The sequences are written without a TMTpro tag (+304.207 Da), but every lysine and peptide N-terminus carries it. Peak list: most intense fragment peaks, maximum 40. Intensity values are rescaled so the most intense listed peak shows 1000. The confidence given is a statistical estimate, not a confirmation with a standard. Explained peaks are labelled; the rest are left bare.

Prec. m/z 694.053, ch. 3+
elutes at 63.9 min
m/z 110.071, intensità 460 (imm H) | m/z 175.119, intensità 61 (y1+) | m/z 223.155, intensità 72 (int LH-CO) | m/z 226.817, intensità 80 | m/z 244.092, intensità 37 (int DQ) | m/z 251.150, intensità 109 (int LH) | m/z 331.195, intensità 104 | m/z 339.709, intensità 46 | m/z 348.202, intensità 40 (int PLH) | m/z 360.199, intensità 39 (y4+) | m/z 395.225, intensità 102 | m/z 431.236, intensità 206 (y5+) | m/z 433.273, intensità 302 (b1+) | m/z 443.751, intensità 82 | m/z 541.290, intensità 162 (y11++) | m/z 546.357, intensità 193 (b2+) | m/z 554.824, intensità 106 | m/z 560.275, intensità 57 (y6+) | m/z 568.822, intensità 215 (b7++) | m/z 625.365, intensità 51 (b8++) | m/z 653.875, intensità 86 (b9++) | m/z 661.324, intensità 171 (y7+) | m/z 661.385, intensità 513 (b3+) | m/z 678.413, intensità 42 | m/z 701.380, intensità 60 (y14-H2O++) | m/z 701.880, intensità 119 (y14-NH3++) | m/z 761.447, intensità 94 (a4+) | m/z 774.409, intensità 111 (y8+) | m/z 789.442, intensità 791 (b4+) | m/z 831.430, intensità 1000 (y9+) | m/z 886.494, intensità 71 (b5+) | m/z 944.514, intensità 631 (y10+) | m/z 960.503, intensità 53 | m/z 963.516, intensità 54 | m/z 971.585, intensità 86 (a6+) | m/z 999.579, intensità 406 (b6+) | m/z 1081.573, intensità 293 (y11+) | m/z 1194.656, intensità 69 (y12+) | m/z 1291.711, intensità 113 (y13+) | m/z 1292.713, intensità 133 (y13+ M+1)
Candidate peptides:
1) QIDQPLHLGITEAGGAR	99%
Calculated mass: 2079.1397 Da | Cleavages seen: 14 of 16 | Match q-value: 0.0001 | Neutral mass: 2079.137 Da | Order not fixed by the main ion series: G14-A16

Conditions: The sample was digested using trypsin. Instrument: Orbitrap Fusion Lumos.